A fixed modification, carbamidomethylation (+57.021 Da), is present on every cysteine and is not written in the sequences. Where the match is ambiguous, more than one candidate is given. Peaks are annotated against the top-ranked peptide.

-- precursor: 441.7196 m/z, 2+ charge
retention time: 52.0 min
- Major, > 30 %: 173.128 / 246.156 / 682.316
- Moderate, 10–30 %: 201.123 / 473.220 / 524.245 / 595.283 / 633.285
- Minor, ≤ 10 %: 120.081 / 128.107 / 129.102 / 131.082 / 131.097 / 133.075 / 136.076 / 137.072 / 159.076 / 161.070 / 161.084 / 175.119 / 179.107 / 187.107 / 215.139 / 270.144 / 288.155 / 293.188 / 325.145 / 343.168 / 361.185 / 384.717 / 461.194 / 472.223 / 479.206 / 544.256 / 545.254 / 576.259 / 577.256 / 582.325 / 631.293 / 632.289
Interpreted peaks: 131.082 [int(SA-CO)], 136.076 [Imm-Y], 159.076 [int(SA)], 173.128 [a2], 175.119 [y1], 201.123 [b2], 246.156 [y2], 270.144 [b3-H2O], 288.155 [b3], 343.168 [y3-H2O], 361.185 [y3], 524.245 [y4], 595.283 [y5], 682.316 [y6]
Putative peptide: SLSAYDAR - 99%
Modified residues: none
Mass error: +0.4 ppm
Explained intensity: 65%
Bond coverage: 6 of 7
Protein match: Uncharacterized protein (LOC112296072, A9RP59)
Organism: Physcomitrium patens
Precursor neutral mass: 881.425 Da
Order taken from the database: S1-L2

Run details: The sample was taken from Physcomitrium patens. Sample conditions: material: protonema; treatment: high light; time: 1 h; mixed genotypes: wild type background (plastid roGFP2 sensor line) and gr1 knockout. Digestion protease: trypsin. These are HCD spectra acquired on Q Exactive.